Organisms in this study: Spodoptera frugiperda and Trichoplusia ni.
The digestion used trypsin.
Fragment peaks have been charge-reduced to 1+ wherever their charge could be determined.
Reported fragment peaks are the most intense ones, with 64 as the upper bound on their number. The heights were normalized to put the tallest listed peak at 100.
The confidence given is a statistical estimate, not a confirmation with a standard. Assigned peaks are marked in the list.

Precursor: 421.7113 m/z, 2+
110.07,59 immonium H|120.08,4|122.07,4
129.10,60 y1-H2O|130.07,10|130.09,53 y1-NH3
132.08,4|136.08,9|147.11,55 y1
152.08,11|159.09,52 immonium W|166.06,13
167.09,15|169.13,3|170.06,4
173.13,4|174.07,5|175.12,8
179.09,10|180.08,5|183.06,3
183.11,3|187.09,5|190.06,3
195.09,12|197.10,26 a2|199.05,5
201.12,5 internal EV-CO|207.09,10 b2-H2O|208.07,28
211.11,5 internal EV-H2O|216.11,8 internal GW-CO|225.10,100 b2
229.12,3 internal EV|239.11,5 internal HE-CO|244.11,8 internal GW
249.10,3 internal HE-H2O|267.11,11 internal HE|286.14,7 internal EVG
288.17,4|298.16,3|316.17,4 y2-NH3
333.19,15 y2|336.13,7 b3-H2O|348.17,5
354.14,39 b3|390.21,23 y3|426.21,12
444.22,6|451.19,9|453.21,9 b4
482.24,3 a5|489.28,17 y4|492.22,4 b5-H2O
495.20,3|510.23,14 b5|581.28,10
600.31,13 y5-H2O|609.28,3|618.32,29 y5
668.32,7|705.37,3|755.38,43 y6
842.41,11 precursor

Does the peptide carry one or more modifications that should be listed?
No, none to report.

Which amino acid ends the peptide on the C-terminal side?
K, that is, lysine.

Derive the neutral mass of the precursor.
841.408 Da = 2 × (m/z − 1.00728).

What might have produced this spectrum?
* SHEVGWK, probability 0.99

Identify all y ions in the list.
y1, y2, y3, y4, y5 and y6.

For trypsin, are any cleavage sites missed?
No missed sites.

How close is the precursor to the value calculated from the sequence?
The mass error is -0.2 ppm, as the calculated m/z is 421.7114.

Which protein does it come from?
Large ribosomal subunit protein uL13 (RpL13A, Q962U0, Spodoptera frugiperda), residues 144 to 150; number of other genes with the same peptide: 1.